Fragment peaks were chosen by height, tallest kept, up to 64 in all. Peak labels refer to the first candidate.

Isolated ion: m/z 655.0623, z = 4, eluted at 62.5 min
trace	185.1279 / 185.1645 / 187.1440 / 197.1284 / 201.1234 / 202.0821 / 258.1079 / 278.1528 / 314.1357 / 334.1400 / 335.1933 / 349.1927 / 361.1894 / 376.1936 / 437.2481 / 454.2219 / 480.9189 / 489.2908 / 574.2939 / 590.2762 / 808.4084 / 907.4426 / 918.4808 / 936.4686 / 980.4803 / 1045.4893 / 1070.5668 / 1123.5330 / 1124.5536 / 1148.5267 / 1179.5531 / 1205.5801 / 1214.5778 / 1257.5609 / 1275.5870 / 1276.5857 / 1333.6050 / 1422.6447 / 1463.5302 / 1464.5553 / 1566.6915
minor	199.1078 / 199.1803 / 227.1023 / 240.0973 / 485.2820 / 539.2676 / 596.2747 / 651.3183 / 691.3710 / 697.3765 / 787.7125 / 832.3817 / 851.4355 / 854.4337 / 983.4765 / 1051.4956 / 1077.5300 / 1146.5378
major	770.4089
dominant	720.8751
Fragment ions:
y3 +RWK	489.29
y5 +AM	691.37
y6 +Y	854.43
y7 +E	983.48
y8 +Y	1146.54
y9 +E	1275.59
y10 +F	1422.64
y12 +GS	1566.69
y13^2 +P	832.38
b2 +EQ	258.11
y9-H2O	1257.56
y18-NH3^2	1123.53
b2-H2O	240.10
b7-H2O	808.41
b8-H2O	936.47
int. PPRFAQ	697.38
y9 M+1	1276.59
Putative IDs:
  EQPPRFAQPGSFEYEYAMRWK, 99%
Precursor mass error: -0.7 ppm
Matched intensity: 29%
Backbone bonds with an ion: 10 of 20
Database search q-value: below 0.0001
Protein match: Non-POU domain-containing octamer-binding protein (Nono, Q99K48)
Organism: Mus musculus
Observed mass: 2616.220 Da

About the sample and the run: Biological source: Mus musculus. Peptides were produced with trypsin as the protease. Spectra were recorded on Q Exactive HF-X using HCD fragmentation.